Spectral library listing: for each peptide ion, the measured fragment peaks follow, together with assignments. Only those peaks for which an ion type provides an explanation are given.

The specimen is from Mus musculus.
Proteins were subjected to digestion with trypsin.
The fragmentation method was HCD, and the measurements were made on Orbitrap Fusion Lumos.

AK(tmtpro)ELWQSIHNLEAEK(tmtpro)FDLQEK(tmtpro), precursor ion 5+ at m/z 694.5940
101.071 8 imm. Q
102.055 16 imm. E
110.071 15 imm. H
120.081 23 imm. F
159.092 49 imm. W
201.087 5 int. EA
201.123 10 int. SI
226.163 7 y1++
228.134 5 int. NL
242.150 7 int. LQ
252.109 8 int. HN
252.677 6 b2++
263.102 5 int. FD
281.679 8 y2-H2O++
305.215 47 intact tag
315.145 9 int. WQ
345.709 13 y3-H2O++
357.177 5 int. NLE
451.320 100 y1
466.780 9 b5++
504.347 42 b2
562.352 22 y2-H2O
580.363 81 y2
605.395 8 a3
633.390 93 b3
690.412 6 y3-H2O
691.396 21 y12+++
699.398 10 b9++
699.901 14 b9++ 13C
708.422 36 y3
718.480 7 a4
737.076 5 y13+++
746.475 35 b4
756.419 17 b10++
756.920 23 b10++ 13C
796.123 7 b15+++
812.962 14 b11++
813.461 20 b11++ 13C
821.506 12 y4
824.448 7 int. EK(tmtpro)FD
858.494 5 y9++
877.483 16 b12++
877.983 21 b12++ 13C
883.487 13 b17+++
883.817 27 b17+++ 13C
912.999 6 b13++
913.503 10 b13++ 13C
919.507 5 y5-NH3
932.549 7 b5
936.535 9 y5
1260.723 9 b8
Confidence: 0.99

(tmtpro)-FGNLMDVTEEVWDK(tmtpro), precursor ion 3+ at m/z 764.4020
102.055 5 imm. E
104.053 13 imm. M
120.081 4 imm. F
159.092 20 imm. W
183.113 8 int. VT-H2O
201.123 9 int. VT
203.102 7 int. TE-CO
213.087 7 int. TE-H2O
229.119 7 int. EV
231.098 20 int. TE
247.075 11 int. MD
259.092 10 int. EE
305.214 13 intact tag
360.141 18 int. TEE
368.203 14 y3-NH3++
451.320 55 y1
452.283 9 b1
566.348 77 y2
623.349 45 b3
736.431 82 b4
752.428 95 y3
851.493 12 y4
867.476 36 b5
982.499 100 b6
1081.575 29 b7
1182.620 8 b8
Confidence: 0.99